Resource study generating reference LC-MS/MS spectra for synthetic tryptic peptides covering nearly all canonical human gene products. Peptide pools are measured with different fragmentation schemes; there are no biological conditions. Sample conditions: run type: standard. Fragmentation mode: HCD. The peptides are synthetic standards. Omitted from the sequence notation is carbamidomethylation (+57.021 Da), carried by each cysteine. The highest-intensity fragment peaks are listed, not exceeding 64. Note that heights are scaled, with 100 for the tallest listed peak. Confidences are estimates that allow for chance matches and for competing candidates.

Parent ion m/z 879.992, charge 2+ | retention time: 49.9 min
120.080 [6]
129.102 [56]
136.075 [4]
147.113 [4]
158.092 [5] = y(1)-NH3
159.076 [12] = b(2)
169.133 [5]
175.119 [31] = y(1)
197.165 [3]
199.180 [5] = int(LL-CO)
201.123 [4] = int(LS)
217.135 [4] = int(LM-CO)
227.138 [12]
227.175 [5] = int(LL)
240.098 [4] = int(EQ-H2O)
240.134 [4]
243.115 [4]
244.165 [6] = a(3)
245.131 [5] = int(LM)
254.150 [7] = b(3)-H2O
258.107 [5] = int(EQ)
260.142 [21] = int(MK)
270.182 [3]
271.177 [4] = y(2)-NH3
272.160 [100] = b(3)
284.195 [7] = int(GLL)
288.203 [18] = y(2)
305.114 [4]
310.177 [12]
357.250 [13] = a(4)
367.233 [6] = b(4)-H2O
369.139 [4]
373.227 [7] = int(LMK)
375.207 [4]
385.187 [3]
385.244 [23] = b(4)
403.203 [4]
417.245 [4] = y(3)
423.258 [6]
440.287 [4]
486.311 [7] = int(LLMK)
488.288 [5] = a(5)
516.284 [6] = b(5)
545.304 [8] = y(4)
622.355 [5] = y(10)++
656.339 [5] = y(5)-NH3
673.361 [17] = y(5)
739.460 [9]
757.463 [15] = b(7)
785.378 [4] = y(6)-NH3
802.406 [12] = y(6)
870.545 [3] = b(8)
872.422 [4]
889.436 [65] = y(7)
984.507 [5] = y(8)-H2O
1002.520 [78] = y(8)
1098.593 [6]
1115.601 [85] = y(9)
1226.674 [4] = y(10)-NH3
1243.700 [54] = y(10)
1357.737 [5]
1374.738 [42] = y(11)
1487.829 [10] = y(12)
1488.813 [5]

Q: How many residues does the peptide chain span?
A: It contains 15 residues.

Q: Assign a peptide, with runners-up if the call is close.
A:
1. TGLLMKLLSEQQELR 0.99

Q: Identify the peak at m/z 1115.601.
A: The signal at m/z 1115.601 corresponds to y(9), namely the last 9 residues (LLSEQQELR), charge 1+.

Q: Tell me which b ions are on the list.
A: b2, b3, b4, b5, b7 and b8.